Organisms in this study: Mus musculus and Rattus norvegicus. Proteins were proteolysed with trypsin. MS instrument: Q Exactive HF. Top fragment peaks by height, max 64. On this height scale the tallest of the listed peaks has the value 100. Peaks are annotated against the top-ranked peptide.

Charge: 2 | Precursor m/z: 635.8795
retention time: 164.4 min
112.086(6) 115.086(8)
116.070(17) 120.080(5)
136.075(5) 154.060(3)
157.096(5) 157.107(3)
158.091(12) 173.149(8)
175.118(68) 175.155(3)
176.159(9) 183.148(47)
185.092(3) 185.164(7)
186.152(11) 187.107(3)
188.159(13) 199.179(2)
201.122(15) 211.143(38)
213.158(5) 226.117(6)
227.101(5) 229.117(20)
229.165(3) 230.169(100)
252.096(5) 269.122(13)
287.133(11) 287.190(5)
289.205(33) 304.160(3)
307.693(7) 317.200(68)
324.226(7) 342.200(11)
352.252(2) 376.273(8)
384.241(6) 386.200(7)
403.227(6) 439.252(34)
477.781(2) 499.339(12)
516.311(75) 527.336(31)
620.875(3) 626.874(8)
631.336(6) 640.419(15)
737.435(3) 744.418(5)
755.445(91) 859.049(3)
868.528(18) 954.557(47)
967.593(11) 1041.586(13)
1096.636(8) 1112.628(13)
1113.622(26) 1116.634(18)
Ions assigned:
| m/z | ion |
|---|---|
| 175.12 | y1 +R |
| 304.16 | y2 +E |
| 403.23 | y3 +V |
| 516.31 | y4 +I |
| 631.34 | y5 +D |
| 744.42 | y6 +L |
| 954.56 | y8 +PL |
| 477.78 | y8^2 |
| 317.20 | b1 +(+229.16)-S |
| 527.34 | b3 +PL |
| 640.42 | b4 +L |
| 755.45 | b5 +D |
| 868.53 | b6 +I |
| 967.59 | b7 +V |
| 1096.64 | b8 +E |
| 157.11 | y1-H2O |
| 158.09 | y1-NH3 |
| 287.13 | y2-NH3 |
| 386.20 | y3-NH3 |
| 737.44 | b5-H2O |
| 289.21 | a1 |
| 499.34 | a3 |
| 626.87 | prec-H2O^2 |
| 183.15 | internal-PL-CO |
| 185.16 | internal-IV-CO |
| 201.12 | internal-LD-CO |
| 211.14 | internal-PL |
| 213.16 | internal-IV |
| 229.12 | internal-LD |
| 324.23 | internal-PLL |
| 342.20 | internal-LLD |
| 439.25 | internal-PLLD |
| 112.09 | immonium R-NH3 |
| 230.17 | whole tag |
Putative IDs:
#1 (+229.16)-SPLLDIVER	almost certain
Modified residues: a TMT 6/10/11-plex tag on the N-terminus
Elemental formula: C54[13C]4H100N13[15N]O17
Intensity explained: 78%
Protein match: Twinfilin-1 (Twf1, Q5RJR2)
Position in protein: 277-285
Organism: Rattus norvegicus
Order not shown by the fragments: P2-L3